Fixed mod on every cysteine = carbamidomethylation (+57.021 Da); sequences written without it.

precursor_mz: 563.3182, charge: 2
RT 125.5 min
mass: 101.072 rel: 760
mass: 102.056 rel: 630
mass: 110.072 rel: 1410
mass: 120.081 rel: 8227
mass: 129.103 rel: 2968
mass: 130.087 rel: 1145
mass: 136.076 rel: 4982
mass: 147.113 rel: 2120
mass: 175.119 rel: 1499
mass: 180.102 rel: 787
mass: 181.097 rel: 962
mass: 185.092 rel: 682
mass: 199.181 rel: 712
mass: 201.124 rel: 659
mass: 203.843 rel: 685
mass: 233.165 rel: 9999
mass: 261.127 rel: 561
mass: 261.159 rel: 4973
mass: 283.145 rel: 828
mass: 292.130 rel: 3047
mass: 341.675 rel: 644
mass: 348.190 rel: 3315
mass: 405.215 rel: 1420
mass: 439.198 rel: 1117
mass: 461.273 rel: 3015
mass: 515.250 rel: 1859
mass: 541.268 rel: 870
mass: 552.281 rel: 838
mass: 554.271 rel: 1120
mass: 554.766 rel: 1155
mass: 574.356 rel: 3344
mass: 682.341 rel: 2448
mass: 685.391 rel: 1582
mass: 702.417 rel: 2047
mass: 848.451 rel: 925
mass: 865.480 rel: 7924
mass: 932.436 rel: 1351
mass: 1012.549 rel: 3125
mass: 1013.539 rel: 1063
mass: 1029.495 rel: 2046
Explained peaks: y1+ at 147.113 | y3+ at 348.190 | y4+ at 461.273 | y5+ at 574.356 | y6+ at 702.417 | y8+ at 1012.549 | b2+ at 261.159 | b4+ at 552.281 | b7+ at 865.480 | y1-H2O+ at 129.103 | y1-NH3+ at 130.087 | y6-NH3+ at 685.391 | b7-NH3+ at 848.451 | a2+ at 233.165 | internal LS at 201.124 | internal YQ at 292.130 | internal YQI at 405.215 | internal FYQ at 439.198 | immonium Q at 101.072 | immonium F at 120.081 | immonium Y at 136.076
Peptide call: IFYQILSNK
Probability correct: 0.99
Modifications: none
Chemical formula: C54H84N12O14
Theoretical neutral mass: 1124.6230 Da
Explained intensity: 76%
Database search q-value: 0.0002
Neutral mass: 1124.622 Da
Order not fixed by the main ion series: none

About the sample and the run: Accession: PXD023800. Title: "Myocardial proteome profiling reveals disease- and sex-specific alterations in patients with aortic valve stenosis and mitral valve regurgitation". The biological material was derived from Homo sapiens. Left ventricular myocardial biopsies from patients with aortic valve stenosis, mitral valve regurgitation and healthy donor hearts were profiled by label-free proteomics to find disease- and sex-specific protein changes. Individual samples were measured on an Orbitrap Fusion, and a pooled reference peptide mix from all groups was measured on a Q Exactive HF-X. Recorded for this sample: run type: pooled QC; method: Q Exactive HF-X, label-free data-dependent acquisition, unfractionated. The digestion used trypsin. Frag. method: HCD.